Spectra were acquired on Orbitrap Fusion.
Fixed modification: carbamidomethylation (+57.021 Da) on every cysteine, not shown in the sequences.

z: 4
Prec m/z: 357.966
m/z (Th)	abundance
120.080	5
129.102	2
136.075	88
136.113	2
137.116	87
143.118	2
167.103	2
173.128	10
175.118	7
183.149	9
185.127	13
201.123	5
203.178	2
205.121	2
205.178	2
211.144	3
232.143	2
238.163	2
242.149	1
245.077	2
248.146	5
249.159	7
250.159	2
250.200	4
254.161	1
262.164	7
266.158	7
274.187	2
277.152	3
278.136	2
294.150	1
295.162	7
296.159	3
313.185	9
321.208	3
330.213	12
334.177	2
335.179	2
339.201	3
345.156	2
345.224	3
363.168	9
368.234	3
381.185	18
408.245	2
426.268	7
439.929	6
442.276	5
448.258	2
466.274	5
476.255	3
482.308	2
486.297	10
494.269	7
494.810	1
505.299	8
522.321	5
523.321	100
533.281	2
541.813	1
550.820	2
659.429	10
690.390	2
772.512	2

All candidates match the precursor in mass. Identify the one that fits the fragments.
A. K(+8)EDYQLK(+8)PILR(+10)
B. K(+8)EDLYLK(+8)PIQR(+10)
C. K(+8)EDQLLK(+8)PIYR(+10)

Which one? B, K(+8)EDLYLK(+8)PIQR(+10).

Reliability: firm
Fragment assignments: 523.321 -> y4, 136.075 -> immonium Y, 381.185 -> b3, 185.127 -> y1, 659.429 -> y5, 313.185 -> y2, 183.149 -> internal-PI-CO, 426.268 -> y3, 262.164 -> y4^2+, 249.159 -> internal-LY-CO, 494.269 -> b4, 266.158 -> b2, 248.146 -> b2-H2O, 466.274 -> a4, 250.200 -> internal-LK(+8), 476.255 -> b4-H2O, 277.152 -> internal-LY, 211.144 -> internal-PI, 296.159 -> y2-NH3, 339.201 -> internal-PIQ, 238.163 -> a2, 772.512 -> y6, 245.077 -> internal-ED, 250.159 -> internal-LY-CO M+1, 242.149 -> internal-IQ